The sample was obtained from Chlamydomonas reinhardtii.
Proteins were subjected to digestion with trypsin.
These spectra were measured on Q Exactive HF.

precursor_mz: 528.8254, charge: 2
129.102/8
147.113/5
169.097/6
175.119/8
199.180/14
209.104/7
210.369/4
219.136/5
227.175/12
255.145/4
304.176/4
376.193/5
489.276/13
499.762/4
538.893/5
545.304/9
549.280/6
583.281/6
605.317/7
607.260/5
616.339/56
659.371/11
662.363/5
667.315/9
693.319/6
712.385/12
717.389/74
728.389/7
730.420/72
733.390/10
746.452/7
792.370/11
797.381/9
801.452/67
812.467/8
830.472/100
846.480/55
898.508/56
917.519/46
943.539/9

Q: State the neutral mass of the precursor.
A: In daltons, 1055.636, from (m/z − 1.00728) × 2.

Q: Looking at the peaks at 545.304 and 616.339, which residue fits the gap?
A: The gap equals 71.035 and corresponds to alanine (A), which has a residue mass of 71.037.

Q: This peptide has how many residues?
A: 10 residues.

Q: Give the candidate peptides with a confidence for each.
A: LLLTATTAPR
Confidence in the match: 99%

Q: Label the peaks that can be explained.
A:
175.119 → y1+
199.180 → a2+
227.175 → b2+
255.145 → y2-NH3+
545.304 → y5+
616.339 → y6+
717.389 → y7+
812.467 → y8-H2O+
830.472 → y8+

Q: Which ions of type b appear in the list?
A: b2.

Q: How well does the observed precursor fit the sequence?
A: The m/z should be 528.8242 in theory, so the error is +2.2 ppm.

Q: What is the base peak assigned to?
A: The peak at m/z 830.472 comes from y8+, that is, the last 8 residues (LTATTAPR), charge 1+.